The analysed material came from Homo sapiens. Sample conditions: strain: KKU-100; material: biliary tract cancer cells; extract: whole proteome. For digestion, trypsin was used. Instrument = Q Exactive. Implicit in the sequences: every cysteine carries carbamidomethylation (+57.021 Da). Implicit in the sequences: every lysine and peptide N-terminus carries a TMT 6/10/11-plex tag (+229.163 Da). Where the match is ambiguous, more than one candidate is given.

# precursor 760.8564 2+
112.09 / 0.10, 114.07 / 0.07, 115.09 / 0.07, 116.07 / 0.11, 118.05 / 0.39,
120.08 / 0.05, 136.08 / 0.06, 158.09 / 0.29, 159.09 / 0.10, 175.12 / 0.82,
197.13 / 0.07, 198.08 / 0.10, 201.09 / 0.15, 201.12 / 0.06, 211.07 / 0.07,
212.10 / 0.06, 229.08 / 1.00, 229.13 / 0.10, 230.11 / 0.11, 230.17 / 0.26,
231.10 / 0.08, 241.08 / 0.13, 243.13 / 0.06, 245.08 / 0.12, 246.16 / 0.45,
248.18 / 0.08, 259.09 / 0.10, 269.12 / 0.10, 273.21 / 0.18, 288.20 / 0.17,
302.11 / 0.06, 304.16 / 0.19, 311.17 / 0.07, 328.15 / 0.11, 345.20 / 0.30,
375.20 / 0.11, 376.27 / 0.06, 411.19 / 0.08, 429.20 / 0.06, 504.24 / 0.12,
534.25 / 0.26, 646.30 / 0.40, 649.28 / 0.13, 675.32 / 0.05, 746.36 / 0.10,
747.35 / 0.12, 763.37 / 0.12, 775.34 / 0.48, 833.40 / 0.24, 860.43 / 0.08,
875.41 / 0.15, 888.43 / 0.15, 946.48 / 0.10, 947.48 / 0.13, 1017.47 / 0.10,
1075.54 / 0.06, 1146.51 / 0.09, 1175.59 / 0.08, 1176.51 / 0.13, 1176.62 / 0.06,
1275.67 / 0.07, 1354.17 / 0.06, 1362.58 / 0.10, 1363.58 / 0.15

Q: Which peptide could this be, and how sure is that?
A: DWDELEEEAR
Confidence: almost certain

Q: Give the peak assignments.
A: 112.09: immonium R-NH3, 158.09: y1-NH3, 159.09: immonium W, 175.12: y1, 229.13: y2-NH3, 230.17: tag ion, 246.16: y2, 345.20: b1, 375.20: y3, 429.20: y7-H2O^2+, 504.24: y4, 646.30: b3, 746.36: y6, 747.35: a4, 775.34: b4, 860.43: a5, 875.41: y7, 888.43: b5, 1017.47: b6, 1146.51: b7, 1176.51: y9

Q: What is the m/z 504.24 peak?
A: The ion y4 gives the peak at m/z 504.24; it corresponds to the last 4 residues (EEAR), charge 1+.

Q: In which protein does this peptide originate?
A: FACT complex subunit SPT16 (SUPT16H, Q9Y5B9), residues 989 to 998.

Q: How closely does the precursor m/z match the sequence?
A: m/z calculated: 760.8570. Resulting error: -0.7 ppm.

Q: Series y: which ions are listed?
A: y1, y2, y3, y4, y6, y7 and y9.